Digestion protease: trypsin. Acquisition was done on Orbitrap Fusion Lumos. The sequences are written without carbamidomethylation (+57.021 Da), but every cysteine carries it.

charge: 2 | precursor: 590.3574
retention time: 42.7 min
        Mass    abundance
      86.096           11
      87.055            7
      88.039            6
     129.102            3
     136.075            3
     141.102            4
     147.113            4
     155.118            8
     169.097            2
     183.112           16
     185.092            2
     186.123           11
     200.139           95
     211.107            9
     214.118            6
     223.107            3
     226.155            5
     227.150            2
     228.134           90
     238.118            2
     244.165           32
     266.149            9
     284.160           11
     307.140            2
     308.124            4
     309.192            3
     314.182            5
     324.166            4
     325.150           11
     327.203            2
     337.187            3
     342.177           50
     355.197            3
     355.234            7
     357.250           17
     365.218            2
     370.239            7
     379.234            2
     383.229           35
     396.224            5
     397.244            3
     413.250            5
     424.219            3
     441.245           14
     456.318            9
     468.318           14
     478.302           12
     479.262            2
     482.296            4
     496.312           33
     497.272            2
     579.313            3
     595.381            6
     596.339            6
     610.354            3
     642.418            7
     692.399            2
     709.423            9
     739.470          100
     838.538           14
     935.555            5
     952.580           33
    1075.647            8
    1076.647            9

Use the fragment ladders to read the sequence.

The precursor, m/z 590.3574 with charge state 2+, has neutral mass 1178.700 Da.

From the C-terminus, the y series, with water plus one proton (19.018) as its origin:
y1 147.113: +128.095 = K
y2 244.165: +97.052 = P
y3 357.250: +113.085 = L/I
y4 456.318: +99.068 = V
y6 642.418: +186.100 = possibly S + V
y7 739.470: +97.052 = P
y8 838.538: +99.068 = V
y9 952.580: +114.042 = N
Mass difference, last y ion to MH+: 227.13 = possibly A + R, or L/I + N, or Q + V

With a proton (1.007) as the starting point, the b ladder from the N-terminus reads:
b2 228.134: +227.127 = possibly A + R, or L/I + N, or Q + V
b3 342.177: +114.043 = N
b4 441.245: +99.068 = V

Combined: [gap 227.127]NVP[gap 186.100]VLPK. These steps give only the mass of each gap. Read L as L or I.

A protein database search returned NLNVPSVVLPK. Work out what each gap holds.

- NL: calculated 227.127, observed 227.127
- SV: calculated 186.100, observed 186.100
The whole peptide comes to 1178.702 Da, against 1178.700 measured.

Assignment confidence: 99%
Fragment matches: imm. L/I (86.096) | a1+ (87.055) | y1-H2O+ (129.102) | y1+ (147.113) | int. PS (185.092) | int. NV-CO (186.123) | a2+ (200.139) | b2-NH3+ (211.107) | int. NV (214.118) | y2-H2O+ (226.155) | b2+ (228.134) | y2+ (244.165) | int. VPS-H2O (266.149) | int. VPS (284.160) | a3+ (314.182) | b3-H2O+ (324.166) | b3-NH3+ (325.150) | int. LNV (327.203) | b3+ (342.177) | y3+ (357.250) | y7++ (370.239) | int. VPSV (383.229) | a4+ (413.250) | b4-NH3+ (424.219) | b4+ (441.245) | y4+ (456.318) | int. PSVVL (496.312) | y6+ (642.418) | y7+ (739.470) | y8+ (838.538) | y9-NH3+ (935.555) | y9+ (952.580)